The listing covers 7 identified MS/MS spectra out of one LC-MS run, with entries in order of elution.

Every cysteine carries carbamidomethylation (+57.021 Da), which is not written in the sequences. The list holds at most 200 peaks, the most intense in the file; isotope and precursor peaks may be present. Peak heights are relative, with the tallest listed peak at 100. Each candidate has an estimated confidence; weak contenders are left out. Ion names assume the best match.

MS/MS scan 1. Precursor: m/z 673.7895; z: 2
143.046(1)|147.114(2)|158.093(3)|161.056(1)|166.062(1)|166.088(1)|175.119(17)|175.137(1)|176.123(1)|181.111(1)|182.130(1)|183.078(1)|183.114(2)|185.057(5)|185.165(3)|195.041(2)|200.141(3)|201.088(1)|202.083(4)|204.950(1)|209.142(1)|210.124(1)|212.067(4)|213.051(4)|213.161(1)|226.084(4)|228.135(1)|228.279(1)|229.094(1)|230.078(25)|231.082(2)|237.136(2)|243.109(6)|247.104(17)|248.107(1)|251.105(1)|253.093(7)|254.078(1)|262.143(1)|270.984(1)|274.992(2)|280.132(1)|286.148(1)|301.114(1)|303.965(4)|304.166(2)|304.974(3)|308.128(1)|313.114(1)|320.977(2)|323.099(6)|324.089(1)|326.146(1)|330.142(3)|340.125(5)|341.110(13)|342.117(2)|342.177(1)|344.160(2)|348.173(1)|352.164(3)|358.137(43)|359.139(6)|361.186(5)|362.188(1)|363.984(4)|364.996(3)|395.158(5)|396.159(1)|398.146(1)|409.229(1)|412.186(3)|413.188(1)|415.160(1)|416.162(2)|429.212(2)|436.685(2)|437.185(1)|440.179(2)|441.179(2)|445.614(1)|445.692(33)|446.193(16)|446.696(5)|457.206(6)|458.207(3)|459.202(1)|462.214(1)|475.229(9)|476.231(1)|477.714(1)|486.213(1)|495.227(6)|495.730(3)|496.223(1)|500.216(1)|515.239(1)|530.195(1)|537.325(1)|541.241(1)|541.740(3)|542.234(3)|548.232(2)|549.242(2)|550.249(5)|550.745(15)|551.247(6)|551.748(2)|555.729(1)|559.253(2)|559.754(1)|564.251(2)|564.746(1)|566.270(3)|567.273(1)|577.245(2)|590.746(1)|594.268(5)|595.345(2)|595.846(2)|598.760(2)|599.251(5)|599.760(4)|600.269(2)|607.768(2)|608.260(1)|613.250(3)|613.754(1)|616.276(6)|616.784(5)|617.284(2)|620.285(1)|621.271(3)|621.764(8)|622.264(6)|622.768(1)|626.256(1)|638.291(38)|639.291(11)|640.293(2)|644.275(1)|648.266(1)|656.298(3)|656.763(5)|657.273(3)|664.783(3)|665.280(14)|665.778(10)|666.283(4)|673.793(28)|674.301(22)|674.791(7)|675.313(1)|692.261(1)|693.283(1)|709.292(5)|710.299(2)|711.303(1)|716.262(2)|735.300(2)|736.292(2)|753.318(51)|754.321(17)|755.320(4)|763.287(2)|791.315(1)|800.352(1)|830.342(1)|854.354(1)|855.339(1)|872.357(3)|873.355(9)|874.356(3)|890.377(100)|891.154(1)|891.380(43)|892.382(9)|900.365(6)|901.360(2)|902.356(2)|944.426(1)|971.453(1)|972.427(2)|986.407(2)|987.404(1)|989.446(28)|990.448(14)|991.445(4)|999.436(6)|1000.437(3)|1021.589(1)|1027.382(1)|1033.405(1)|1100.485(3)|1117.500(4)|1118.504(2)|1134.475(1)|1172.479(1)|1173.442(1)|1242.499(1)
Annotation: 175.119 (y1); 304.166 (y2); 361.186 (y3); 475.229 (y4); 638.291 (y5); 753.318 (y6); 890.377 (y7); 445.692 (y7^2); 989.446 (y8); 495.227 (y8^2); 1117.500 (y9); 559.253 (y9^2); 616.276 (y10^2); 230.078 (b2); 358.137 (b3); 457.206 (b4); 594.268 (b5); 709.292 (b6); 872.357 (b7); 436.685 (b7^2); 986.407 (b8); 158.093 (y1-NH3); 286.148 (y2-H2O); 344.160 (y3-NH3); 620.285 (y5-H2O); 621.271 (y5-NH3); 735.300 (y6-H2O); 736.292 (y6-NH3); 873.355 (y7-NH3); 972.427 (y8-NH3); 1100.485 (y9-NH3); 550.249 (y9-H2O^2); 550.745 (y9-NH3^2); 607.768 (y10-NH3^2); 212.067 (b2-H2O); 213.051 (b2-NH3); 340.125 (b3-H2O); 341.110 (b3-NH3); 440.179 (b4-NH3); 577.245 (b5-NH3); 692.261 (b6-NH3); 854.354 (b7-H2O); 855.339 (b7-NH3); 202.083 (a2); 330.142 (a3); 429.212 (a4); 566.270 (a5); 664.783 (precursor-H2O^2); 665.280 (precursor-NH3^2); 673.793 (precursor^2); 200.141 (int QV-CO); 209.142 (int VH-CO); 228.135 (int QV); 237.136 (int VH); 243.109 (int NQ); 253.093 (int HD); 301.114 (int NGE); 342.177 (int NQV); 352.164 (int VHD); 176.123 (y1 M+1); 231.082 (b2 M+1); 359.139 (b3 M+1); 362.188 (y3 M+1); 437.185 (b7^2 M+1); 446.193 (y7^2 M+1); 446.696 (y7^2 M+2); 458.207 (b4 M+1); 476.231 (y4 M+1); 495.730 (y8^2 M+1); 551.247 (y9-NH3^2 M+1); 551.748 (y9-NH3^2 M+2); 559.754 (y9^2 M+1); 567.273 (a5 M+1); 639.291 (y5 M+1); 640.293 (y5 M+2); 665.778 (precursor-NH3^2 M+1); 666.283 (precursor-NH3^2 M+2); 710.299 (b6 M+1); 711.303 (b6 M+2); 754.321 (y6 M+1); 755.320 (y6 M+2); 874.356 (y7-NH3 M+1); 891.380 (y7 M+1); 892.382 (y7 M+2); 987.404 (b8 M+1); 990.448 (y8 M+1); 991.445 (y8 M+2); 1118.504 (y9 M+1)
Top hit: DNQVHDYNGER
Probability correct: 99%
Cleavages seen: 10 of 10
Observed mass: 1345.564 Da

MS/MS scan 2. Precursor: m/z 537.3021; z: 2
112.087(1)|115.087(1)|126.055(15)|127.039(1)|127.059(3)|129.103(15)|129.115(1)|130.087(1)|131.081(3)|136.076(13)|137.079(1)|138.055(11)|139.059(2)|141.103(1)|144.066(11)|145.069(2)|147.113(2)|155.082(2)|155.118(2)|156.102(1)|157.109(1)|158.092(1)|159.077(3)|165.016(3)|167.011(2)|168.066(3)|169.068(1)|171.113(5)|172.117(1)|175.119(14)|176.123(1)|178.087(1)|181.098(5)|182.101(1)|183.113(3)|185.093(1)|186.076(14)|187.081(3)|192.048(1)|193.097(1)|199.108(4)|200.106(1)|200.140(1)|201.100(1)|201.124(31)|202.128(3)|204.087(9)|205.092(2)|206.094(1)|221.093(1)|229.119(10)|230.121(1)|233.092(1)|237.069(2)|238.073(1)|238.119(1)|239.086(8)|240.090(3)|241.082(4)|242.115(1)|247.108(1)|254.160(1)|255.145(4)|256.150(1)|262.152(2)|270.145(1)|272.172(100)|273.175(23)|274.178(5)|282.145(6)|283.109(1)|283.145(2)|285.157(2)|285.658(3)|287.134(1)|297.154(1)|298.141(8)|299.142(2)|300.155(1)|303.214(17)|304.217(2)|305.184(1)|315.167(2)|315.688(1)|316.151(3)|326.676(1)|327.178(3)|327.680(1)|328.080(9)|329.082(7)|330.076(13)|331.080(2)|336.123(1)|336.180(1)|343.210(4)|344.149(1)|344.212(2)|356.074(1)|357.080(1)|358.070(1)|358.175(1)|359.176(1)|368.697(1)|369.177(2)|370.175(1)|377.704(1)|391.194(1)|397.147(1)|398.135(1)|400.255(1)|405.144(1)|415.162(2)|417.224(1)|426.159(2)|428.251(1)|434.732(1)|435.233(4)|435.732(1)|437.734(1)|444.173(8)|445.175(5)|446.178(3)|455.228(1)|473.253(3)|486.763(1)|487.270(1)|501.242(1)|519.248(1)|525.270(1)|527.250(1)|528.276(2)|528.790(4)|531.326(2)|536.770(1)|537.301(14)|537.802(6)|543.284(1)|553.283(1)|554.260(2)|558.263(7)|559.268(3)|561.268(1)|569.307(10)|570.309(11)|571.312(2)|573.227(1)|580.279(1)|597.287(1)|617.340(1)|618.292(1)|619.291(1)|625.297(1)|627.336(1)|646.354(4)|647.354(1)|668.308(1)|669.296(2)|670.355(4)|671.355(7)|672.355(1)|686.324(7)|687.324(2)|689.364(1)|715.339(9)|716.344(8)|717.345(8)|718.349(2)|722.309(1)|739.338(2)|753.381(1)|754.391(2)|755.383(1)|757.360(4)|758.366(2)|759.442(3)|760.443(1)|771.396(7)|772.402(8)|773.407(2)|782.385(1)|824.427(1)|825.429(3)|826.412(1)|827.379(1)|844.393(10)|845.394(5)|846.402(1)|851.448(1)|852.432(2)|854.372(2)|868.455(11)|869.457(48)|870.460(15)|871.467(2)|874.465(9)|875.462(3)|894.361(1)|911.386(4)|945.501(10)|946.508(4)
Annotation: 175.119 (y1); 303.214 (y2); 531.326 (y4); 646.354 (y5); 759.442 (y6); 874.465 (y7); 437.734 (y7^2); 945.501 (y8); 473.253 (y8^2); 200.140 (b2); 315.167 (b3); 428.251 (b4); 543.284 (b5); 771.396 (b7); 157.109 (y1-H2O); 158.092 (y1-NH3); 183.113 (b2-NH3); 297.154 (b3-H2O); 298.141 (b3-NH3); 525.270 (b5-H2O); 753.381 (b7-H2O); 400.255 (a4); 528.790 (precursor-NH3^2); 537.301 (precursor^2); 112.087 (R-NH3 immonium); 129.115 (R immonium); 176.123 (y1 M+1); 299.142 (b3-NH3 M+1); 304.217 (y2 M+1); 537.802 (precursor^2 M+1); 647.354 (y5 M+1); 760.443 (y6 M+1); 875.462 (y7 M+1); 946.508 (y8 M+1)
Top hit: KADIDLDKR
Probability correct: 90%
Cleavages seen: 7 of 8
Observed mass: 1072.590 Da
Apparently also in the isolation window: DLSAQGNDPR, 2+, precursor 536.76. Ions: 229.119 (b2); 272.172 (y2); 316.151 (b3); 501.242 (y4); 558.263 (y5); 686.324 (y6); 757.360 (y7); 844.393 (y8)

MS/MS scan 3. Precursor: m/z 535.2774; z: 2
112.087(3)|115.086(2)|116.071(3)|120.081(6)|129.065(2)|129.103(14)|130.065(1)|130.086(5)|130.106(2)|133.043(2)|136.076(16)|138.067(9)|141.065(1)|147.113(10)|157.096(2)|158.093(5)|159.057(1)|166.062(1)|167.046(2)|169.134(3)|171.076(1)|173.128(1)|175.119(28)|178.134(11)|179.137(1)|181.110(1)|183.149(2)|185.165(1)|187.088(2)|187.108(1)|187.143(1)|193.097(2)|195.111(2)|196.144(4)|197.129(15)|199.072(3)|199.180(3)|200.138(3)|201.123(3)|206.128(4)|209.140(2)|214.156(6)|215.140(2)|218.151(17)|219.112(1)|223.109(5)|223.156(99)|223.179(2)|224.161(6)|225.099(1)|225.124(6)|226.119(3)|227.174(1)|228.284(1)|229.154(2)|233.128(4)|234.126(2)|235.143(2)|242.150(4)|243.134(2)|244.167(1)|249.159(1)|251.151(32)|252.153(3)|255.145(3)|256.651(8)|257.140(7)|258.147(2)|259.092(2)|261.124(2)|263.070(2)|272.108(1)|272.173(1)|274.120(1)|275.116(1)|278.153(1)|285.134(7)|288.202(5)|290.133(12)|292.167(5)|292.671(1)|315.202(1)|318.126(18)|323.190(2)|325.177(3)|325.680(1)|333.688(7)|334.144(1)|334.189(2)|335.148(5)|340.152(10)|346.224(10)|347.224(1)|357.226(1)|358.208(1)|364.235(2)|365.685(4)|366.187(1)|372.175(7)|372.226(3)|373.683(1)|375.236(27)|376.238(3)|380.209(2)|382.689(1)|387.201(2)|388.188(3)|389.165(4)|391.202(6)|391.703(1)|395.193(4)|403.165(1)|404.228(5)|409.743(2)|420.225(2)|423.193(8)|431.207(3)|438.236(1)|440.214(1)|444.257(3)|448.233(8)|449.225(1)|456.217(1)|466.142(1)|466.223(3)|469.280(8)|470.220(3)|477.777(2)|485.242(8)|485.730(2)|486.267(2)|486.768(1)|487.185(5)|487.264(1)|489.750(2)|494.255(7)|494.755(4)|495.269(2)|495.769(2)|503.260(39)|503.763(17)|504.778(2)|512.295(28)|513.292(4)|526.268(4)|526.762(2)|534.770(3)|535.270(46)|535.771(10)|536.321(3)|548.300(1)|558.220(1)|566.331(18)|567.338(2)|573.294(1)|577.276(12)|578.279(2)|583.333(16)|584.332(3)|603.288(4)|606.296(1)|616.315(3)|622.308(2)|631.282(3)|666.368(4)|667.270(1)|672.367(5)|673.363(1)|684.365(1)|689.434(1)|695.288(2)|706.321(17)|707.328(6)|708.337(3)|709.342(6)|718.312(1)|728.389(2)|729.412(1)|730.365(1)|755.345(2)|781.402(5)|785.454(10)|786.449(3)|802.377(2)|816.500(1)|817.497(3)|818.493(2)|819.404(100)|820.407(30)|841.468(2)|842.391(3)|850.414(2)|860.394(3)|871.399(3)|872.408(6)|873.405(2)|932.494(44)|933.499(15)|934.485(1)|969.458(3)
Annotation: 175.119 (y1); 335.148 (y2); 448.233 (y3); 577.276 (y4); 706.321 (y5); 819.404 (y6); 932.494 (y7); 251.151 (b2); 364.235 (b3); 158.093 (y1-NH3); 318.126 (y2-NH3); 431.207 (y3-NH3); 802.377 (y6-NH3); 346.224 (b3-H2O); 223.156 (a2); 526.268 (precursor-H2O^2); 526.762 (precursor-NH3^2); 199.180 (int IL-CO); 215.140 (int LE-CO); 225.124 (int LE-H2O); 227.174 (int IL); 243.134 (int LE); 259.092 (int EE); 274.120 (int IC); 372.175 (int LEE); 403.165 (int EIC); 112.087 (R-NH3 immonium); 133.043 (C(cam) immonium); 224.161 (a2 M+1); 252.153 (b2 M+1); 347.224 (b3-H2O M+1); 578.279 (y4 M+1); 707.328 (y5 M+1); 708.337 (y5 M+2); 820.407 (y6 M+1); 933.499 (y7 M+1)
Top hit: HILEEICR
Probability correct: 99%
Cleavages seen: 7 of 7
Observed mass: 1068.540 Da

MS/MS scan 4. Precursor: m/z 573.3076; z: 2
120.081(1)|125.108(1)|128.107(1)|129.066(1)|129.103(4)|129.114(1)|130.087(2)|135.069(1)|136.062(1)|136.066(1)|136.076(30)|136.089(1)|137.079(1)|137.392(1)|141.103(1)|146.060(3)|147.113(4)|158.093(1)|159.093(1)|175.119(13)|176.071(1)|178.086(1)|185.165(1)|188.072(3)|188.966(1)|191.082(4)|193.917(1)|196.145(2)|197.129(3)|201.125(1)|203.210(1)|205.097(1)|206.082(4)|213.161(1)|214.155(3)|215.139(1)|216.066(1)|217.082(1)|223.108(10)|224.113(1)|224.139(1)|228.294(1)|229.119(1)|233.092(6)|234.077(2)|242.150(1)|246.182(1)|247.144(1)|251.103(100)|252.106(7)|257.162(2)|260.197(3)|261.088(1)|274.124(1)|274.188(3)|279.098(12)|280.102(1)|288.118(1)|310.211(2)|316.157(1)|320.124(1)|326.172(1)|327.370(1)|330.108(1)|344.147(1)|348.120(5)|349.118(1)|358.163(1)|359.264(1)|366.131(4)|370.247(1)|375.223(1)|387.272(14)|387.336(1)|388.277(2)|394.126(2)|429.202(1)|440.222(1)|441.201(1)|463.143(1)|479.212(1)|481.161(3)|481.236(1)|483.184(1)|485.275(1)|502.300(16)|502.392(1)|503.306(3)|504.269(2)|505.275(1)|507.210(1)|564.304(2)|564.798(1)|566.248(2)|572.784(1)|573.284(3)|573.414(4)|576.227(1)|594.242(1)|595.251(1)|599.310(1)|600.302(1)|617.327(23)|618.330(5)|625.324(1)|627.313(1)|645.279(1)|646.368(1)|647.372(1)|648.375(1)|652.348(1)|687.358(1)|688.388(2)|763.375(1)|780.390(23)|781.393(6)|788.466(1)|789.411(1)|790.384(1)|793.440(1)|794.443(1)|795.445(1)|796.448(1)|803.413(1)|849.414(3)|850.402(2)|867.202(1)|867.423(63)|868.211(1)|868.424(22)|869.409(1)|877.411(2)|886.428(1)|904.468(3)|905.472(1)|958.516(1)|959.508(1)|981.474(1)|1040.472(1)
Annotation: 147.113 (y1); 260.197 (y2); 375.223 (y3); 504.269 (y4); 688.388 (y6); 803.413 (y7); 904.468 (y8); 242.150 (b2); 129.103 (y1-H2O); 130.087 (y1-NH3); 224.139 (b2-H2O); 326.172 (b3-NH3); 441.201 (b4-NH3); 625.324 (b6-NH3); 214.155 (a2); 564.304 (precursor-H2O^2); 564.798 (precursor-NH3^2); 505.275 (y4 M+1); 905.472 (y8 M+1)
Top hit: QITDAIEDIK
Probability correct: 90%
Cleavages seen: 7 of 9
Observed mass: 1144.601 Da
Apparently also in the isolation window: DYSYDDLVR, 2+, precursor 573.26. Ions: 175.119 (y1); 274.188 (y2); 279.098 (b2); 366.131 (b3); 387.272 (y3); 502.300 (y4); 617.327 (y5); 780.390 (y6); 867.423 (y7)

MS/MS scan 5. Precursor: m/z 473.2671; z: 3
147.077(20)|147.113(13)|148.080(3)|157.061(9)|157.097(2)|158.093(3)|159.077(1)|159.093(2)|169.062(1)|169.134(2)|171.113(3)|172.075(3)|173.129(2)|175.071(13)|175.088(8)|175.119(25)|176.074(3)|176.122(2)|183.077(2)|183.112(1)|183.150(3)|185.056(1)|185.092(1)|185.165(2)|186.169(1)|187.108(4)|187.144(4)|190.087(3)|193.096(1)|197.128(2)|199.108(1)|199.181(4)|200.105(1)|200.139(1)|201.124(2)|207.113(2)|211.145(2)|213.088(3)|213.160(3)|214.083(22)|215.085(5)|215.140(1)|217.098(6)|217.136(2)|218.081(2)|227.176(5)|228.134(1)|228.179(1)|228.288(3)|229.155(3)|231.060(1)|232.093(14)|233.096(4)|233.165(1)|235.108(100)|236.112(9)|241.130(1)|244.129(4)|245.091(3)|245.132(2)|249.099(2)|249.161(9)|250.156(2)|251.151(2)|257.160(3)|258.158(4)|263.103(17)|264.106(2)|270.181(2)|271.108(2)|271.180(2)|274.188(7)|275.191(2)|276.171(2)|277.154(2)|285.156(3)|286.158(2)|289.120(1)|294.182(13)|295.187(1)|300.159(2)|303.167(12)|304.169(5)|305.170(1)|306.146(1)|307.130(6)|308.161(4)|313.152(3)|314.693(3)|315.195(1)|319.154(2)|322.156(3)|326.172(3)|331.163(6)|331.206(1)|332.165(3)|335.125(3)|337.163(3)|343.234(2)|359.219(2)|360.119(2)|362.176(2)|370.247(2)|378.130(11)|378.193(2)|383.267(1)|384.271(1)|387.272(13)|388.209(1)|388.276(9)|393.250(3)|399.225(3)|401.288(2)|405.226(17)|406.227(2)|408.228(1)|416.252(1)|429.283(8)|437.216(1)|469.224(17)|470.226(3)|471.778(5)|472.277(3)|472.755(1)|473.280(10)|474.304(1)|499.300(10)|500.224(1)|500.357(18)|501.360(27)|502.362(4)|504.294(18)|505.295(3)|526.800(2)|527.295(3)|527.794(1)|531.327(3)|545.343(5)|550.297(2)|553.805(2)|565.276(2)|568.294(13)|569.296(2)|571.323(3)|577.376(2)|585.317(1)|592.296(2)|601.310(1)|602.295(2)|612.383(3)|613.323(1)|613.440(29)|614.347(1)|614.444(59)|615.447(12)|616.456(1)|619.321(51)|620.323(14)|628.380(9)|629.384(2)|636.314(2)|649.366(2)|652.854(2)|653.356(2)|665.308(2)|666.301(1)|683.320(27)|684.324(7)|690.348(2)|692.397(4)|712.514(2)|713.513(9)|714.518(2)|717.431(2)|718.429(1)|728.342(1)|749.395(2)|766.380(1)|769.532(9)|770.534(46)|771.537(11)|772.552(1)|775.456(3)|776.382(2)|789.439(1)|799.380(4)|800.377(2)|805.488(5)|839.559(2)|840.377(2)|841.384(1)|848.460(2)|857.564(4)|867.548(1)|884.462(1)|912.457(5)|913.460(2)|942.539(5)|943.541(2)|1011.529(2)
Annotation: 147.113 (y1); 294.182 (y2); 393.250 (y3); 197.128 (y3^2); 577.376 (y5); 692.397 (y6); 805.488 (y7); 942.539 (y8); 571.323 (y10^2); 652.854 (y11^2); 277.154 (b2); 912.457 (b8); 276.171 (y2-H2O); 526.800 (y9-H2O^2); 527.295 (y9-NH3^2); 553.805 (b10-H2O^2); 249.161 (a2); 884.462 (a8); 295.187 (y2 M+1); 527.794 (y9-NH3^2 M+1); 653.356 (y11^2 M+1); 913.460 (b8 M+1); 943.541 (y8 M+1)
Top hit: IYAQHLDALVFK
Probability correct: 90%
Cleavages seen: 10 of 11
Observed mass: 1416.779 Da
Apparently also in the isolation window: SSGVLLLVR, 2+, precursor 472.30. Ions: 175.071 (b2); 175.119 (y1); 232.093 (b3); 274.188 (y2); 331.163 (b4); 387.272 (y3); 500.357 (y4); 613.440 (y5); 712.514 (y6); 769.532 (y7)

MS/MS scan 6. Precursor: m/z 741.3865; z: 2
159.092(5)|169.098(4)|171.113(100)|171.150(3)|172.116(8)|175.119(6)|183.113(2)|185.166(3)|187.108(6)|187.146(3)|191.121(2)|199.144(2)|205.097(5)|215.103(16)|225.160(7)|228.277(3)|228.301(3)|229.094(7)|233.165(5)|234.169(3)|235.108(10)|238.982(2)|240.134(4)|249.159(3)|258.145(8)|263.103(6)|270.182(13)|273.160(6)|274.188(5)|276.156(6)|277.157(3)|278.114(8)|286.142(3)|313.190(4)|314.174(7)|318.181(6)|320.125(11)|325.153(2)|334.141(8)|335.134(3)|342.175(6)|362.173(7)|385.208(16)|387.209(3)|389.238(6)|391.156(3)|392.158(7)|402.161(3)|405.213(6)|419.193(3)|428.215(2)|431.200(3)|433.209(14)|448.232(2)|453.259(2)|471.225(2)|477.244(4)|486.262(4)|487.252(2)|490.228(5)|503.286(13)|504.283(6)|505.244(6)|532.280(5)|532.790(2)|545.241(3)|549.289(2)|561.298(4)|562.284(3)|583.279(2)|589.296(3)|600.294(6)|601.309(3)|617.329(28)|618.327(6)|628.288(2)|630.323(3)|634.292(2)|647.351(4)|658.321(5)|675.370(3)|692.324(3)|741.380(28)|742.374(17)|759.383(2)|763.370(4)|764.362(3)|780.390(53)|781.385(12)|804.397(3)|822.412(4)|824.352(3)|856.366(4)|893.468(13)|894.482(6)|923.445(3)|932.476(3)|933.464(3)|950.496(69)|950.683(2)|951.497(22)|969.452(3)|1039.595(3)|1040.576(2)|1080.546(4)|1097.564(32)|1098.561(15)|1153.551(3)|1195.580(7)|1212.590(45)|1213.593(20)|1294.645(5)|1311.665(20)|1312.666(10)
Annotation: 276.156 (y2); 389.238 (y3); 503.286 (y4); 617.329 (y5); 780.390 (y6); 893.468 (y7); 950.496 (y8); 1097.564 (y9); 549.289 (y9^2); 1212.590 (y10); 1311.665 (y11); 171.113 (b2); 270.182 (b3); 385.208 (b4); 532.280 (b5); 589.296 (b6); 258.145 (y2-H2O); 486.262 (y4-NH3); 600.294 (y5-NH3); 763.370 (y6-NH3); 932.476 (y8-H2O); 933.464 (y8-NH3); 1080.546 (y9-NH3); 1195.580 (y10-NH3); 1294.645 (y11-NH3); 504.283 (a5); 171.150 (int VV-CO); 187.108 (int VD-CO); 199.144 (int VV); 205.097 (int FG); 215.103 (int VD); 229.094 (int NN); 235.108 (int DF-CO); 249.159 (int LY-CO); 263.103 (int DF); 277.157 (int LY); 278.114 (int YN); 314.174 (int VVD); 318.181 (int FGL); 320.125 (int DFG); 342.175 (int NNL); 362.173 (int VDF); 392.158 (int YNN); 419.193 (int VDFG); 433.209 (int DFGL); 505.244 (int LYNN); 172.116 (b2 M+1); 618.327 (y5 M+1); 951.497 (y8 M+1); 1098.561 (y9 M+1); 1213.593 (y10 M+1); 1312.666 (y11 M+1)
Top hit: AVVDFGLYNNLEK
Probability correct: 99%
Cleavages seen: 10 of 12
Observed mass: 1480.758 Da

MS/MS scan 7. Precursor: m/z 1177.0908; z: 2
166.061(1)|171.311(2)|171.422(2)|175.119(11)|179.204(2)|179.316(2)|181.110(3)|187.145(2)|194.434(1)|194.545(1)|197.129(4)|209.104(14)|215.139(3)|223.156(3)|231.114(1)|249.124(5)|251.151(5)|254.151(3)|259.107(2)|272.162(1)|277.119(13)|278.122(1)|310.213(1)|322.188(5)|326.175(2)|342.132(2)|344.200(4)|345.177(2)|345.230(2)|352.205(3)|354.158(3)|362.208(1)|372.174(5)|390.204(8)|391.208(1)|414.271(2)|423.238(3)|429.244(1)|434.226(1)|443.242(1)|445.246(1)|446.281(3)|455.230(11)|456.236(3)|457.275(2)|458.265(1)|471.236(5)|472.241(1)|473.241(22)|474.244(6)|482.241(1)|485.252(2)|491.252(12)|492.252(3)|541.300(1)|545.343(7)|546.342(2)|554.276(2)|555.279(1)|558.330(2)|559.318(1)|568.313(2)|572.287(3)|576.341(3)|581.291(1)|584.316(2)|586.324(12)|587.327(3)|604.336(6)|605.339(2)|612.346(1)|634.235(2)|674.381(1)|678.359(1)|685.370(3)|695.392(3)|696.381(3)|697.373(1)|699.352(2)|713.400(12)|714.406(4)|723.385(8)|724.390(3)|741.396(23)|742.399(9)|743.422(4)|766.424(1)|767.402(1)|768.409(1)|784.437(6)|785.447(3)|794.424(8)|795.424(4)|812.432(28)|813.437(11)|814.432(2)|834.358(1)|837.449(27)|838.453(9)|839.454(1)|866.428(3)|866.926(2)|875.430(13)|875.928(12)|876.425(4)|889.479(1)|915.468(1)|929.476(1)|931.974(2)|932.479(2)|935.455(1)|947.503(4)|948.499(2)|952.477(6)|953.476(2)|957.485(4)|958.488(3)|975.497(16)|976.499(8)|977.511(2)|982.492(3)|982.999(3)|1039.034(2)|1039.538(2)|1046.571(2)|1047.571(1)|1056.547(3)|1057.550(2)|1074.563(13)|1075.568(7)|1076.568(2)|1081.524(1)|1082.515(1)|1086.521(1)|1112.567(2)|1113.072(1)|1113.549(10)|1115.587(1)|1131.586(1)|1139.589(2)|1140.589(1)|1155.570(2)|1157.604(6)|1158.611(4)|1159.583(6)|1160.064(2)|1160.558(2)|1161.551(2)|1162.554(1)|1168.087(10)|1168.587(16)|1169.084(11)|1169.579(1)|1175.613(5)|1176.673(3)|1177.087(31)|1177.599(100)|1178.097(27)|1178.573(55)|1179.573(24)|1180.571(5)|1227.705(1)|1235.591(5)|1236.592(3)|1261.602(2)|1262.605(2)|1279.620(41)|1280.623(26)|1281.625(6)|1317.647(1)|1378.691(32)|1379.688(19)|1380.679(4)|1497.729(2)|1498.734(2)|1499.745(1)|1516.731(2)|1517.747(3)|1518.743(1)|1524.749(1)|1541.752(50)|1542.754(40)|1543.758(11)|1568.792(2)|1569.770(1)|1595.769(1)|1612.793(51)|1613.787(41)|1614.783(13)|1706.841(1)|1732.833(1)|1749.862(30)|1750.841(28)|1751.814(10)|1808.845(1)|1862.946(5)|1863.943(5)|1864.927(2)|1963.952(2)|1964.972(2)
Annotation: 175.119 (y1); 545.343 (y5); 674.381 (y6); 837.449 (y7); 952.477 (y8); 1081.524 (y9); 1279.620 (y11); 1378.691 (y12); 1541.752 (y13); 1612.793 (y14); 1749.862 (y15); 875.430 (y15^2); 1862.946 (y16); 931.974 (y16^2); 982.492 (y17^2); 1039.034 (y18^2); 1112.567 (y19^2); 277.119 (b2); 390.204 (b3); 491.252 (b4); 604.336 (b5); 741.396 (b6); 812.432 (b7); 975.497 (b8); 1074.563 (b9); 1516.731 (b13); 1808.845 (b15); 429.244 (y4-NH3); 935.455 (y8-NH3); 1261.602 (y11-H2O); 1595.769 (y14-NH3); 1732.833 (y15-NH3); 866.428 (y15-H2O^2); 259.107 (b2-H2O); 473.241 (b4-H2O); 586.324 (b5-H2O); 723.385 (b6-H2O); 794.424 (b7-H2O); 957.485 (b8-H2O); 1056.547 (b9-H2O); 1157.604 (b10-H2O); 1498.734 (b13-H2O); 249.124 (a2); 362.208 (a3); 576.341 (a5); 713.400 (a6); 784.437 (a7); 947.503 (a8); 1046.571 (a9); 1168.087 (precursor-H2O^2); 1168.587 (precursor-NH3^2); 1177.087 (precursor^2); 181.110 (int HA-CO); 187.145 (int LT-CO); 197.129 (int LT-H2O); 209.104 (int HA); 215.139 (int LT); 223.156 (int LH-CO); 251.151 (int LH); 254.151 (int TGI-H2O); 272.162 (int TGI); 322.188 (int LHA); 342.132 (int PED); 423.238 (int TLHA); 471.236 (int HAYV); 485.252 (int LHAY); 634.235 (int PEDYE); 278.122 (b2 M+1); 391.208 (b3 M+1); 472.241 (int HAYV M+1); 474.244 (b4-H2O M+1); 492.252 (b4 M+1); 546.342 (y5 M+1); 587.327 (b5-H2O M+1); 605.339 (b5 M+1); 714.406 (a6 M+1); 724.390 (b6-H2O M+1); 742.399 (b6 M+1); 795.424 (b7-H2O M+1); 813.437 (b7 M+1); 838.453 (y7 M+1); 839.454 (y7 M+2); 866.926 (y15-H2O^2 M+1); 875.928 (y15^2 M+1); 876.425 (y15^2 M+2); 932.479 (y16^2 M+1); 948.499 (a8 M+1); 953.476 (y8 M+1); 958.488 (b8-H2O M+1); 976.499 (b8 M+1); 982.999 (y17^2 M+1); 1039.538 (y18^2 M+1); 1047.571 (a9 M+1); 1057.550 (b9-H2O M+1); 1075.568 (b9 M+1); 1076.568 (b9 M+2); 1113.072 (y19^2 M+1); 1158.611 (b10-H2O M+1); 1169.084 (precursor-NH3^2 M+1); 1169.579 (precursor-NH3^2 M+2); 1262.605 (y11-H2O M+1); 1280.623 (y11 M+1); 1281.625 (y11 M+2); 1379.688 (y12 M+1); 1499.745 (b13-H2O M+1); 1517.747 (b13 M+1); 1518.743 (b13 M+2); 1542.754 (y13 M+1); 1543.758 (y13 M+2); 1613.787 (y14 M+1); 1614.783 (y14 M+2); 1863.943 (y16 M+1)
Top hit: EFLTLHAYVTPEDYEVTGIR
Probability correct: 99%
Cleavages seen: 15 of 19
Observed mass: 2352.167 Da

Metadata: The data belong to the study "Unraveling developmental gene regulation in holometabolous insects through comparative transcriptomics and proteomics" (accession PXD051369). The analysed material came from Bombyx mori. Recorded for this sample: material: whole animal; time: pupa, day 3 post-pupation; stage: pupa. The protease used was trypsin. MS instrument: Orbitrap Exploris 480 | fragmentation: HCD.